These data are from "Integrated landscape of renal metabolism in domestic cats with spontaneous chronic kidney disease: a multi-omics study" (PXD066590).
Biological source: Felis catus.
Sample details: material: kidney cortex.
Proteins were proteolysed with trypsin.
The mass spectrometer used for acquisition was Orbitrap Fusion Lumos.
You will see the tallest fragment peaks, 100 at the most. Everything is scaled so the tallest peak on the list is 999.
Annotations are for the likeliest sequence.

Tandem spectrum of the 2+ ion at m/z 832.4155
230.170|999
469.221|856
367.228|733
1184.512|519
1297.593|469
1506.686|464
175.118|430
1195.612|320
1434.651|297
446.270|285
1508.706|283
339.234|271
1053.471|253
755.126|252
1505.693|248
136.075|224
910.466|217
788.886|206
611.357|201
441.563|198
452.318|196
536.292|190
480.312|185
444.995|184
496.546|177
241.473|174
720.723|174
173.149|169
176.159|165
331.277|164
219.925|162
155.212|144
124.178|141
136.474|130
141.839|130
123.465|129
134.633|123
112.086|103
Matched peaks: 175.118: y1 +R | 469.221: y3 +YM | 1053.471: y9 | 1184.512: y10 +M | 1297.593: y11 +I | 367.228: b1 +[+229.1629]-H | 480.312: b2 +I | 611.357: b3 +M | 910.466: b6 +GQN | 1195.612: b9 +VAD | 339.234: a1 | 452.318: a2 | 112.086: immonium R-NH3 | 136.075: immonium Y | 230.170: intact tag
Proposed peptides:
#1 [+229.1629]-HIMGQNVADYMR, secure, 99%
Modified residues: a TMT 6/10/11-plex tag on the N-terminus
Molecular formula: C68[13C]4H115N20[15N]O20S2
Precursor mass error: -0.5 ppm
Intensity explained: 57%
From protein: Large ribosomal subunit protein uL18 (RPL5, A0ABI7XNL3)
Taxon: Felis catus